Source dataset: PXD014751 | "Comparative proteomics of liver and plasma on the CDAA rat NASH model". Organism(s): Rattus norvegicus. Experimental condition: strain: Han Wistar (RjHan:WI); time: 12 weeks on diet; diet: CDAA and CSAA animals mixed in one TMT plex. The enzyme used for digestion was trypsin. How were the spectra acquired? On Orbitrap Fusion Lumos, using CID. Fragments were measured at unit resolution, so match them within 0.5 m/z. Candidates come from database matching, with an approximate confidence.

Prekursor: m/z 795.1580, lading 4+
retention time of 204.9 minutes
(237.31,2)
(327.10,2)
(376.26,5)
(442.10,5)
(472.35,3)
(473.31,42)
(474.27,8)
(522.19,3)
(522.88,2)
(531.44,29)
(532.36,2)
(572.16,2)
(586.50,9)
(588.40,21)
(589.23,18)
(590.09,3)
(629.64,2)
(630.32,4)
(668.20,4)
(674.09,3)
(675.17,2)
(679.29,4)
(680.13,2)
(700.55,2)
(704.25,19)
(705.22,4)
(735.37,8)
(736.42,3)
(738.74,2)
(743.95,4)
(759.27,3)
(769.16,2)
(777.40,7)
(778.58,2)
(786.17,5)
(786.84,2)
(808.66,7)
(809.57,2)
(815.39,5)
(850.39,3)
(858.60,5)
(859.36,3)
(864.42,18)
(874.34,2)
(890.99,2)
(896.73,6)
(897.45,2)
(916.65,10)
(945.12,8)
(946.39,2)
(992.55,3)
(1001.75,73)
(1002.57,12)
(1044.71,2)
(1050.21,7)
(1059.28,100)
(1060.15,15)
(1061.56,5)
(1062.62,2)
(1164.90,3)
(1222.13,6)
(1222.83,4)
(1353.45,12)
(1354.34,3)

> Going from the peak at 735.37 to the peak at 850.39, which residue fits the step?
Between the peaks lies a gap of 115.02, matching aspartate (D), for which the residue mass is 115.03.

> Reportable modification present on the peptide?
Yep: a TMT 6/10/11-plex tag on the N-terminus, a TMT 6/10/11-plex tag on K4 and a TMT 6/10/11-plex tag on K21.

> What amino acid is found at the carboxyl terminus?
That is lysine (K).

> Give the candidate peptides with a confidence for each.
[TMT6plex]-DQLK[TMT6plex]EVWEETDGLDPNDFDPK[TMT6plex]
How sure: very high
Other contenders: none in contention

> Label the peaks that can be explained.
y1+ at 376.26; b4++ at 472.35; y2+ or b2+ at 473.31; y7++ at 531.44; b6++ or b3+ at 586.50; y3+ at 588.40; y10++ at 674.09; y4+ at 735.37; y4+ iso1 at 736.42; b8++ at 743.95; b9++ at 808.66; y5+ at 850.39; b11++ at 916.65; b13-H2O++ at 992.55; b13++ at 1001.75; b14-H2O++ at 1050.21; b14++ at 1059.28; y7+ at 1061.56; y7+ iso1 at 1062.62; b17++ at 1222.13; y19++ or b19++ at 1353.45

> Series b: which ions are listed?
b4, b8, b9, b11, b13, b14 and b17.